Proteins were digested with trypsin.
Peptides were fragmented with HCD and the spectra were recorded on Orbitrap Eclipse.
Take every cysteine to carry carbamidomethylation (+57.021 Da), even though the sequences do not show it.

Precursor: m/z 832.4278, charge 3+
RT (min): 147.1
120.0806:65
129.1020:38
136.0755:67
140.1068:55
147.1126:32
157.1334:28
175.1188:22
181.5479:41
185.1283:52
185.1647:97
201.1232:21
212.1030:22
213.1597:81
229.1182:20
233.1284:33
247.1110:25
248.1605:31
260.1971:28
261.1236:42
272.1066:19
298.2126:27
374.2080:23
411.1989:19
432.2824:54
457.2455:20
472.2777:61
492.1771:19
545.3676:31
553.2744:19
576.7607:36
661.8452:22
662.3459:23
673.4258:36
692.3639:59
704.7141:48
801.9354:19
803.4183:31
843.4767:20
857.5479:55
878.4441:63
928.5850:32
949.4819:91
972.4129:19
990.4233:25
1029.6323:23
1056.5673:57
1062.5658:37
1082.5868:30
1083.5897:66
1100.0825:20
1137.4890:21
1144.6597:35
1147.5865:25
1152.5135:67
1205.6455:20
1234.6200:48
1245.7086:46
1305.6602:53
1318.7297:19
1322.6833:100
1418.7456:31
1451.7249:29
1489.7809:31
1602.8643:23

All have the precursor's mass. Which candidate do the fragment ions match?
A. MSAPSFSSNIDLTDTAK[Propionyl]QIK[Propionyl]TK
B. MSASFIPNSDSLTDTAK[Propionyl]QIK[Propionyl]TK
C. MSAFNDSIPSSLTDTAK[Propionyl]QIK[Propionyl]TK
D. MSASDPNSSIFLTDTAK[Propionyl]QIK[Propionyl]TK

MSASDPNSSIFLTDTAK[Propionyl]QIK[Propionyl]TK, choice D. Series b and y, matched ions: 11 for A, 11 for B, 11 for C and 13 for D.

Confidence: 90%
Assigned peaks: 120.0806: immonium F, 129.1020: y1-H2O, 147.1126: y1, 248.1605: y2, 272.1066: b3-H2O, 432.2824: y3, 492.1771: b5, 545.3676: y4, 673.4258: y5, 857.5479: y6, 928.5850: y7, 972.4129: b10-H2O, 990.4233: b10, 1029.6323: y8, 1137.4890: b11, 1144.6597: y9, 1245.7086: y10